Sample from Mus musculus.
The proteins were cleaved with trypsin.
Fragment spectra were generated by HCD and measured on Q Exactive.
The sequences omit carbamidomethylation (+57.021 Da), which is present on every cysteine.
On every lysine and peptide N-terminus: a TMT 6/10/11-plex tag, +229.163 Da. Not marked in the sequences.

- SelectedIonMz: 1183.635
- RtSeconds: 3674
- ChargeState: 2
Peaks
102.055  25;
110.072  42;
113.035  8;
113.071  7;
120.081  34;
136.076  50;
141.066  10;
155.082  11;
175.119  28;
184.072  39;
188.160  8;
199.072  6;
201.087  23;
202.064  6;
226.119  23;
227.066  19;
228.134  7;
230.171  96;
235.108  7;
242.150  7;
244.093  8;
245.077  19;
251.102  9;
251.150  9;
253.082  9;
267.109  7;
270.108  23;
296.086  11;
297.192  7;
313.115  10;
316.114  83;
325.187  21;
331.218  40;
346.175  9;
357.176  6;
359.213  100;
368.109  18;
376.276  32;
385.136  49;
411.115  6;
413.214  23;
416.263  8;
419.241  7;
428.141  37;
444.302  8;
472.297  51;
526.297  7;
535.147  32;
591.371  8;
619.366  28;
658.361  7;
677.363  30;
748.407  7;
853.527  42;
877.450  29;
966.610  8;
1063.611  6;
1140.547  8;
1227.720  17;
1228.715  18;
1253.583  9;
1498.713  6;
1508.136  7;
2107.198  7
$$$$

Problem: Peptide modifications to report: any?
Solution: No, there is none to report.

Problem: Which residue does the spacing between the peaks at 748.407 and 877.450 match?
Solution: A difference of 129.043 is observed; it matches glutamate (E), residue mass 129.043.

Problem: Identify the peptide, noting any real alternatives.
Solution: ELFEEFDNFLPGAVIGIAR 99%

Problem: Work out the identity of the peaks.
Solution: {"b(1)": 359.213, "whole tag": 230.171, "b(2)": 472.297, "y(9)": 853.527, "a(1)": 331.218, "imm F": 120.081, "b(5)": 877.450, "b(3)": 619.366, "y(1)": 175.119, "imm E": 102.055, "internal PGA": 226.119, "internal PGAV": 325.187, "y(12) isotope": 1228.715, "y(12)": 1227.720, "b(8)": 1253.583, "y(4)": 416.263, "a(3)": 591.371, "y(10)": 966.610, "a(2)": 444.302, "internal GIA": 242.150, "internal GAV": 228.134, "b(4)": 748.407}

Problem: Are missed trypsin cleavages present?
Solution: No missed sites.

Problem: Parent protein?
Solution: Xyloside xylosyltransferase 1 (Xxylt1, Q3U4G3), residues 236 to 254.

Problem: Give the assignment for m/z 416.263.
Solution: m/z 416.263 = y(4); the last 4 residues (GIAR), charge 1+.